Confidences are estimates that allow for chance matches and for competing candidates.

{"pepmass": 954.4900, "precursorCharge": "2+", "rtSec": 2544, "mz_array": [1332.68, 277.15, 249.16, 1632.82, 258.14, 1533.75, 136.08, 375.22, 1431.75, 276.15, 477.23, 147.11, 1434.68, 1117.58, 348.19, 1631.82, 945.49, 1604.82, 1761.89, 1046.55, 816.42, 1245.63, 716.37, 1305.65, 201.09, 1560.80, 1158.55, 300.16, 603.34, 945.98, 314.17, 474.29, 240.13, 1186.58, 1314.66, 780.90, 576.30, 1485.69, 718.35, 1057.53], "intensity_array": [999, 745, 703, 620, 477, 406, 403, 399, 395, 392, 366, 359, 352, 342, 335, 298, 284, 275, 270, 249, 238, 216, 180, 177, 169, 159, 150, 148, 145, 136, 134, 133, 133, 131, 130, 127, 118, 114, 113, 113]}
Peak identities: 147.11: y1 +K; 276.15: y2 +E; 375.22: y3 +V; 474.29: y4 +V; 603.34: y5 +E; 718.35: y6 +D; 945.49: y8 +AR; 1046.55: y9 +T; 1117.58: y10 +A; 1245.63: y11 +Q; 1332.68: y12 +S; 1431.75: y13 +V; 716.37: y13++; 1560.80: y14 +E; 780.90: y14++; 1631.82: y15 +A; 816.42: y15++; 277.15: b2 +YL; 348.19: b3 +A; 477.23: b4 +E; 576.30: b5 +V; 1305.65: b12; 1434.68: b13 +E; 1533.75: b14 +V; 1632.82: b15 +V; 1761.89: b16 +E; 258.14: y2-H2O; 1314.66: y12-H2O; 249.16: a2; 1604.82: a15; 945.98: parent-NH3++; 201.09: int(AE); 300.16: int(AEV); 314.17: int(LAE); 136.08: immonium Y
Call: YLAEVSQATARDEVVEK
Match confidence: near certain
Modified residues: none
Formula: C82H134N22O30
Calculated monoisotopic mass: 1906.9636 Da
Mass error: +1.0 ppm
Intensity explained: 94%
Bonds covered: 14 of 16
From protein: 14-3-3 domain-containing protein (DPMN_187485, A0A9D4I938)

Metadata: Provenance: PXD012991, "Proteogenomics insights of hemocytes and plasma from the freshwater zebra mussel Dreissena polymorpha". Sample source (organism): Dreissena polymorpha. Proteins run briefly into SDS-PAGE, excised as a single band, trypsin digested; peptides analysed by LC-MS/MS on a Q Exactive HF. Protein digestion was performed with trypsin.